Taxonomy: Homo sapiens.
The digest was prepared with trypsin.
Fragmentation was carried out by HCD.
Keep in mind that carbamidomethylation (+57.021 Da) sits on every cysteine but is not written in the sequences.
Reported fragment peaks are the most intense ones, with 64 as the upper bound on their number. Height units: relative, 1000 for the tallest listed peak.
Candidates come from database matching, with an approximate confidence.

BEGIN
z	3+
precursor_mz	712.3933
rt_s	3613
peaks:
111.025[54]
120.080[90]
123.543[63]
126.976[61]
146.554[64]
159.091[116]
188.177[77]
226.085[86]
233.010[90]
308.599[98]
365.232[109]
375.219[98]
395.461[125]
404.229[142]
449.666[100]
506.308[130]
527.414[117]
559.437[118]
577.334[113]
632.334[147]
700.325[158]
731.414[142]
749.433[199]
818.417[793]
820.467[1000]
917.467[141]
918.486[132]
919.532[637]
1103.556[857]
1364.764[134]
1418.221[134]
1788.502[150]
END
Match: GVVHLATAAVLN[Deamidated]AVWDLWAK
Certainty: 90%
Modifications: deamidation on N12; Chemical formula: C101H155N25O26; Theoretical neutral mass: 2134.1575 Da; Share of listed intensity explained: 66%; Protein: Mitochondrial enolase superfamily member 1 (ENOSF1, Q7L5Y1); Location: 109-128; Stretches of unproven order: G1-L5, A6-A8, N12-V14, D16-L17, W18-K20
Assigned peaks:
m/z 159.09: W immonium
m/z 375.22: b8 2+
m/z 404.23: y3
m/z 506.31: b5
m/z 632.33: y5
m/z 731.41: b8-H2O
m/z 749.43: b8
m/z 818.42: y6
m/z 820.47: b9
m/z 919.53: b10
m/z 1103.56: y9